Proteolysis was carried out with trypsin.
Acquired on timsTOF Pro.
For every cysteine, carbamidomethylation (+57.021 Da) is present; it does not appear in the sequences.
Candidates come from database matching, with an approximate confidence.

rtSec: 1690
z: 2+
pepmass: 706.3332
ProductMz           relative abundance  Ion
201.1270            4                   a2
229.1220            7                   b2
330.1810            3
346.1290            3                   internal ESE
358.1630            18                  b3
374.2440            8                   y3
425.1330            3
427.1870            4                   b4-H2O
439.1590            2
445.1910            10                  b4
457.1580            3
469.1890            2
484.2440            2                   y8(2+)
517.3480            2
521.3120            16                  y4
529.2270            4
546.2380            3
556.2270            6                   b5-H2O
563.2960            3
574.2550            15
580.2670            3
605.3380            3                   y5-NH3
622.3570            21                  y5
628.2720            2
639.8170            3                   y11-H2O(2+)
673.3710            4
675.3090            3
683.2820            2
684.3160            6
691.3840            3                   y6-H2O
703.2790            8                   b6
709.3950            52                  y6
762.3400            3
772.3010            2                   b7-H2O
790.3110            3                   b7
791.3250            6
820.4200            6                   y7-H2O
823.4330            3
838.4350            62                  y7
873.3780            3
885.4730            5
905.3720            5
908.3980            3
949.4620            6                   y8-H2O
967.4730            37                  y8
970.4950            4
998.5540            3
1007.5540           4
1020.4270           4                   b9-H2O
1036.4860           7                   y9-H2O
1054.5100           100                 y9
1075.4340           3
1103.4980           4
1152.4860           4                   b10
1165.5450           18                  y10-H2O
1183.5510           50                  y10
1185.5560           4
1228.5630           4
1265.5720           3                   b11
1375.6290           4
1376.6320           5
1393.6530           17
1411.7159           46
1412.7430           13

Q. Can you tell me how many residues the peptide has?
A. Residues: 12.

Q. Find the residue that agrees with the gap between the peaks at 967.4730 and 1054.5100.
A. The match is serine (S): gap 87.0370, residue mass 87.0320.

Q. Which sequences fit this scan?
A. DLESEESTFNLK - 0.99

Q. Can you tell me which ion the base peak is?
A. m/z: 1054.5100 | Ion: y9 | Description: the last 9 residues (SEESTFNLK), charge 1+

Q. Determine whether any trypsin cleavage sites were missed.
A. None.

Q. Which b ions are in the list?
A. b2, b3, b4, b6, b7, b10 and b11.